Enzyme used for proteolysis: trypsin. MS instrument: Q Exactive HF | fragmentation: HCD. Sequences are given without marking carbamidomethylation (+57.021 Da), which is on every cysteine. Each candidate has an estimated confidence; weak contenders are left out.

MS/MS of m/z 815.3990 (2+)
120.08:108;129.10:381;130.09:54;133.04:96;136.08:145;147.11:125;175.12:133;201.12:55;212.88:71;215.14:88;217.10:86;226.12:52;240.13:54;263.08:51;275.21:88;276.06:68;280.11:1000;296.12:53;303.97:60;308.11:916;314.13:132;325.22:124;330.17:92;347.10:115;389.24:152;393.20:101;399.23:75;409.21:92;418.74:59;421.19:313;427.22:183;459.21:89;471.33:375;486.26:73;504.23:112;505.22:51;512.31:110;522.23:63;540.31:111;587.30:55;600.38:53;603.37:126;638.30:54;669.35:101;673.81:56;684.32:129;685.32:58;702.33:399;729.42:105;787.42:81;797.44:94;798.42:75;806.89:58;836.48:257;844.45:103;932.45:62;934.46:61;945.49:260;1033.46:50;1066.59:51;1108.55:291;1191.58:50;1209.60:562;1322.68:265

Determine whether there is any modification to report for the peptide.
No, there is none to report.

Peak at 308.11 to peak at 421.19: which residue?
The gap is 113.08, which matches leucine or isoleucine (L/I), residue mass 113.08.

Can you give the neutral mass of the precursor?
1628.783 Da. Working: subtract the proton mass 1.00728 from the m/z, then multiply by 2.

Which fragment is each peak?
ion	m/z
y1+ +K	147.11
y2+ +K	275.21
y4+ +PV	471.33
y6+ +EE	729.42
y7+ +D	844.45
y8+ +T	945.49
y9+ +Y	1108.55
y10+ +T	1209.60
y11+ +I	1322.68
b2+ +CF	308.11
b3+ +I	421.19
y1-H2O+	129.10
y1-NH3+	130.09
y10-H2O+	1191.58
b4-H2O+	504.23
a1+	133.04
a2+	280.11
a3+	393.20
prec-NH3++	806.89
IT internal	215.14
PVK internal	325.22
immonium F	120.08
immonium Y	136.08

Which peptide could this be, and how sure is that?
1) CFITYTDEEPVKK	99%

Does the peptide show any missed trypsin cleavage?
Missed after K12; count 1.

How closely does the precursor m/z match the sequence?
Against the calculated m/z of 815.3951, the error is +4.8 ppm.

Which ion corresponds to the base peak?
Assignment for m/z 280.11: a2+, i.e. the first 2 residues (CF), charge 1+, minus CO.

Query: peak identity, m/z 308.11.
The signal at m/z 308.11 is annotated b2+: the first 2 residues (CF), charge 1+.